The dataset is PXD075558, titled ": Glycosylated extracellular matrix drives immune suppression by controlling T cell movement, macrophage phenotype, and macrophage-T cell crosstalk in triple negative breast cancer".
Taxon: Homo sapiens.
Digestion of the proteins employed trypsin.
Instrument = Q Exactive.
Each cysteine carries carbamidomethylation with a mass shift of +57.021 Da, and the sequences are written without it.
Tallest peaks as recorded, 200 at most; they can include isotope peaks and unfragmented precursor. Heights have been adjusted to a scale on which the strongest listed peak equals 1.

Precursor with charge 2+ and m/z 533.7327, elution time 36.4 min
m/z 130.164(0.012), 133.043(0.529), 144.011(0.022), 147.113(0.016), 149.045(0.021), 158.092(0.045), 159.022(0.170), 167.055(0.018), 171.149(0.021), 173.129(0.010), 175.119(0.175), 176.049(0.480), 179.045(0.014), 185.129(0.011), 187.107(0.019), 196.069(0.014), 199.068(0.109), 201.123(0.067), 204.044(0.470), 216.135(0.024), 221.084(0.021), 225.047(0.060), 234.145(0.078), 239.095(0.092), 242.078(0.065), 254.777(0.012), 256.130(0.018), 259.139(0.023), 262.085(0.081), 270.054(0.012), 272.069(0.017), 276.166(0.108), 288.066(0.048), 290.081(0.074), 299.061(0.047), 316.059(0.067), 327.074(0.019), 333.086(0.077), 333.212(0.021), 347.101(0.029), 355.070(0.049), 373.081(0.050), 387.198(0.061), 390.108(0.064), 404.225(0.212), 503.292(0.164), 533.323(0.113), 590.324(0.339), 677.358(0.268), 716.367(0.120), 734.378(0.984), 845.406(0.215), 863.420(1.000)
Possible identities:
1) [Carbamyl]-CEGSSVQTR, 90%
Calculated mass: 1065.4509 Da; Backbone bonds with an ion: 8 of 8; Protein match: Thrombospondin-1 (THBS1, P07996); Position in protein: 413-421; Organism: Homo sapiens; Measured neutral mass: 1065.451 Da
Annotated peaks: 133.043 Imm-C(cam), 158.092 y1-NH3, 175.119 y1, 176.049 a1, 187.107 int SV, 204.044 b1, 259.139 y2-NH3, 276.166 y2, 333.086 b2, 387.198 y3-NH3, 390.108 b3, 404.225 y3, 503.292 y4, 590.324 y5, 677.358 y6, 716.367 y7-H2O, 734.378 y7, 845.406 y8-H2O, 863.420 y8